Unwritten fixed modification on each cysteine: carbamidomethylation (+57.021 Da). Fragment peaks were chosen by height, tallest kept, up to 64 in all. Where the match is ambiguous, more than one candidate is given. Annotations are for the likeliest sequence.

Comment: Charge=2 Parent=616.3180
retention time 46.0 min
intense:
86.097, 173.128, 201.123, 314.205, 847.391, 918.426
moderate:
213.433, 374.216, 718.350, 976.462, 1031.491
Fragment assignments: 374.22 (y4), 718.35 (y7 +QTD), 847.39 (y8 +E), 918.43 (y9 +A), 201.12 (b2 +SL), 314.21 (b3 +L), 173.13 (a2), 86.10 (imm(L/I))
Ranked matches:
- SLLAEQTDAAGR, probable, 90%
PTMs: none | Precursor mass error: +0.8 ppm | Matched intensity: 90% | Bond coverage: 5 of 11 | Order not shown by the fragments: S1-L2, Q6-D8, A9-R12

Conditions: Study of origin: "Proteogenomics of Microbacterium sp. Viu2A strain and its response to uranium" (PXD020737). Origin (species): Microbacterium sp. Experimental condition: strain: Viu2A. Proteins were cut into peptides with trypsin. MS instrument: Q Exactive HF.